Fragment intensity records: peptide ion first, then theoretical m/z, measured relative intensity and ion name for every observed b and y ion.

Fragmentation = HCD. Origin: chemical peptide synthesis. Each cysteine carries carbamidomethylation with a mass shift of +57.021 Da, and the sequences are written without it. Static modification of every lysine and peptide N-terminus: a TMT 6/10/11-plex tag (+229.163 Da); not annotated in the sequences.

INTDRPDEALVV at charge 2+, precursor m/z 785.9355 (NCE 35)
118.086,4 <y1>
217.155,13 <y2>
343.254,24 <b1>
401.276,10 <y4>
457.297,8 <b2>
521.280,93 <b7(2+)>
585.801,41 <b8(2+)>
621.320,50 <b9(2+)>
673.372,32 <b4>
677.862,100 <b10(2+)>
727.396,69 <b11(2+)>
829.473,4 <b5>
898.499,20 <y8>
1041.553,6 <b7>
1228.617,18 <y11>
1241.632,7 <b9>
1354.716,6 <b10>

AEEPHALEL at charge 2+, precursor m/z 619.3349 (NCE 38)
261.145,1 <y2>
301.207,3 <b1>
397.206,100 <b5(2+)>
430.250,11 <b2>
432.724,40 <b6(2+)>
489.266,6 <b7(2+)>
553.788,5 <b8(2+)>
559.292,42 <b3>
656.345,30 <b4>
679.377,1 <y6>
793.404,5 <b5>
864.441,1 <b6>

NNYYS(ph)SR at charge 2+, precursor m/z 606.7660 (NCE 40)
175.119,100 <y1>
262.151,52 <y2>
344.213,44 <b1>
458.256,87 <b2>
621.319,85 <b3>
784.383,15 <b4>

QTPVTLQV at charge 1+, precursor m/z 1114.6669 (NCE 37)
246.145,5 <y2>
358.229,100 <b1>
359.229,1 <y3>
459.276,82 <b2>
556.329,5 <b3>
655.398,29 <b4>
656.398,3 <y6>
756.445,29 <b5>
869.529,8 <b6>
997.588,5 <b7>

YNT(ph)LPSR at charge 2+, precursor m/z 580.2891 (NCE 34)
175.119,69 <y1>
262.151,6 <y2>
359.204,100 <y3>
393.234,28 <b1>
472.288,78 <y4>
507.276,34 <b2>
801.375,2 <b4>

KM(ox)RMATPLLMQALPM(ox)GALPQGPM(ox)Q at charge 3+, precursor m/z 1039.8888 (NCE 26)
147.076,3 <y1>
294.112,3 <y2>
391.165,22 <y3>
448.186,30 <y4>
576.245,2 <y5>
597.349,2 <b6(2+)>
673.297,100 <y6>
702.417,5 <b8(2+)>
758.959,5 <b9(2+)>
786.381,7 <y7>
824.479,7 <b10(2+)>
888.509,10 <b11(2+)>
914.440,2 <y9>
924.027,27 <b12(2+)>
980.569,75 <b13(2+)>
1102.613,7 <b15(2+)>
1131.124,2 <b16(2+)>
1158.528,17 <y11>
1166.643,22 <b17(2+)>
1223.185,82 <b18(2+)>
1335.740,17 <b20(2+)>
1364.251,10 <b21(2+)>

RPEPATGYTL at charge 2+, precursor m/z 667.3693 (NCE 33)
132.102,8 <y1>
233.150,56 <y2>
386.271,18 <b1>
390.732,7 <b5(2+)>
396.213,2 <y3>
441.256,10 <b6(2+)>
469.766,35 <b7(2+)>
551.298,94 <b8(2+)>
554.282,2 <y5>
601.822,100 <b9(2+)>
612.367,25 <b3>
722.372,14 <y7>
780.457,7 <b5>
881.504,7 <b6>
938.526,21 <b7>
948.467,3 <y9>
1101.589,24 <b8>
1202.637,4 <b9>